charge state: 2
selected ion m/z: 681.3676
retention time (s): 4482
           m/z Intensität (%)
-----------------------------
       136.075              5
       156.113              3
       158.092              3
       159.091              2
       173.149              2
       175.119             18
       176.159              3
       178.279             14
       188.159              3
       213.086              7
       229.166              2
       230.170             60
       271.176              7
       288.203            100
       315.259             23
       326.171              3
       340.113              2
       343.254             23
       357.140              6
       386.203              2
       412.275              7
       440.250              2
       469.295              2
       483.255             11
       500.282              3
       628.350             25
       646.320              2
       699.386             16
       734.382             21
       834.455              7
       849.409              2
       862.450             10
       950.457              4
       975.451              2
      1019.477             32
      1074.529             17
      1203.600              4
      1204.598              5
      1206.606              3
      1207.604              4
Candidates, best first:
- [+229.1629]-LS[-18.0106]TDAYPDLR - highly likely, 90%
PTMs: a TMT 6/10/11-plex tag on the N-terminus and dehydration on S2 | Calculated mass: 1360.7190 Da | Precursor mass error: +1.2 ppm | Share of listed intensity explained: 88% | Cleavages seen: 8 of 9 | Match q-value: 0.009 | Observed mass: 1360.721 Da | Residues the ladder does not order: P7-D8
Interpreted peaks:
imm Y 136.075
y(1)-NH3 158.092
y(1) 175.119
internal-PD 213.086
tag ion 230.170
y(2)-NH3 271.176
y(2) 288.203
a(1) 315.259
internal-PDL 326.171
b(1) 343.254
internal-S[-18.0106]TDA 357.140
y(3)-NH3 386.203
b(2) 412.275
y(4)-NH3 483.255
y(4) 500.282
b(4) 628.350
y(5)-NH3 646.320
b(5) 699.386
y(6) 734.382
a(6) 834.455
y(7) 849.409
b(6) 862.450
y(8) 950.457
y(9) 1019.477
b(8) 1074.529

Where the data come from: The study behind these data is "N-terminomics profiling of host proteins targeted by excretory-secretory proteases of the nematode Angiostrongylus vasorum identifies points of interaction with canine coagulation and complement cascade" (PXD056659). Species listed for the study: Canis lupus familiaris and Angiostrongylus vasorum. Sample details: material: serum; health: healthy; tmt channels: Angiostrongylus vasorum ESP-treated and PBS control, 5 dogs each; extract: post-polymer N-terminal peptides (TAILS). Protein cleavage by trypsin. The mass spectrometer used was Orbitrap Fusion Lumos, with HCD as the fragmentation method.